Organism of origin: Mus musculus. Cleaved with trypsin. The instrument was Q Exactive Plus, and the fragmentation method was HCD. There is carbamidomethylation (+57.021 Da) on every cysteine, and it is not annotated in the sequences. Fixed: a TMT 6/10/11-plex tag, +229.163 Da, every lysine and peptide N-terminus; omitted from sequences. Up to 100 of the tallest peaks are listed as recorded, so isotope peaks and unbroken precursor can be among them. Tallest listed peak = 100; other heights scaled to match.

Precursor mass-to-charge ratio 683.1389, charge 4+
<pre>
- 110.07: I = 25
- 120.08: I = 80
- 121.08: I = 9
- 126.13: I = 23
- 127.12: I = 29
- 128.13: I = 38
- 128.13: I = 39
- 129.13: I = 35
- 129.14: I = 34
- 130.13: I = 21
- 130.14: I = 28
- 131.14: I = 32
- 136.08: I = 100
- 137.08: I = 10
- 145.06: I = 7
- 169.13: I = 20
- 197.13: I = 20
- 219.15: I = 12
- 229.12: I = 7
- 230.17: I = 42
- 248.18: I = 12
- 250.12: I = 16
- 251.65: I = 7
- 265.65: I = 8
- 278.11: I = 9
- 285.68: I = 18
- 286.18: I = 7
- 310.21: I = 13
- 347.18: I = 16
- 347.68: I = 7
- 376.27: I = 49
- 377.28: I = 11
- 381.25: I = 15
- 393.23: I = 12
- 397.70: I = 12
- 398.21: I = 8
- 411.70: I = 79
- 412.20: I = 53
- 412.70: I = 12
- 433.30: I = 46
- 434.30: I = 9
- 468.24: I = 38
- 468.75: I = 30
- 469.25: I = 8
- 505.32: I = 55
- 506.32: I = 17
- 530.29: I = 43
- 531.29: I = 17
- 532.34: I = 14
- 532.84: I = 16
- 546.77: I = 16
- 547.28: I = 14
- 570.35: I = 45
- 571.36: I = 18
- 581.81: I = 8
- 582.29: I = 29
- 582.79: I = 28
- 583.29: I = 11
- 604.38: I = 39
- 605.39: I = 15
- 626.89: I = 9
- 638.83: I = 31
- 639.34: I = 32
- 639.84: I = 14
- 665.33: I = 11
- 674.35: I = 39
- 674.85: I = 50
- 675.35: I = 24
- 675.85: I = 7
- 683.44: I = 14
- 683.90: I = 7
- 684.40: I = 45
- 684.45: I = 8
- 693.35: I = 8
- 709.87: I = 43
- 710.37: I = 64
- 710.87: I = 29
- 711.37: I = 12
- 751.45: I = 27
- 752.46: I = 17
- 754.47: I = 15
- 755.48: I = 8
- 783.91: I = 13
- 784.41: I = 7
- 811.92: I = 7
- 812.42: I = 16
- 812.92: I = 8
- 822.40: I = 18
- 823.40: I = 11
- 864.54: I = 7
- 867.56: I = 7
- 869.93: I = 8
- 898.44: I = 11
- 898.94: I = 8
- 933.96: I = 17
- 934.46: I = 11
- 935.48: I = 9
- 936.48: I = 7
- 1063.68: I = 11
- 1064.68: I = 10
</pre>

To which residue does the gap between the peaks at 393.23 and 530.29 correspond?
The residue mass of histidine (H) is 137.06, which matches the gap of 137.06.

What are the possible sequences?
YHYELLNYIDLPVLAIHGK
Confidence: 99%

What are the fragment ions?
136.08,Imm-Y
411.70,b4^2
412.20,b4^2 13C
376.27,y1
433.30,y2
570.35,y3
530.29,b2
230.17,whole tag
128.13,tag reporter
468.24,b5^2
128.13,tag reporter
129.13,tag reporter
129.14,tag reporter
131.14,tag reporter
468.75,b5^2 13C
127.12,tag reporter
130.14,tag reporter
110.07,Imm-H
126.13,tag reporter
130.13,tag reporter
571.36,y3 13C
822.40,b4
285.68,y3^2
531.29,b2 13C
347.18,b3^2
532.84,y8^2 13C
381.25,internal-PVLA
754.47,y5
532.34,y8^2
310.21,internal-LPV
393.23,b1
412.70,b4^2 13C2
823.40,b4 13C
1063.68,y8
377.28,y1 13C
1064.68,y8 13C
137.08,Imm-Y 13C
935.48,b5
469.25,b5^2 13C2
581.81,b7^2
265.65,b2^2
693.35,b3
755.48,y5 13C
286.18,y3^2 13C
867.56,y6
347.68,b3^2 13C
936.48,b5 13C

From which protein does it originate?
ATP-dependent RNA helicase DDX18 (Ddx18, Q8K363), residues 430 to 448.

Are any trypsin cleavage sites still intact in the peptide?
No missed cleavages.

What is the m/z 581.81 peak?
m/z 581.81 = b7^2; the first 7 residues (YHYELLN), charge 2+.

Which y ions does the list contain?
y1, y2, y3, y5, y6 and y8.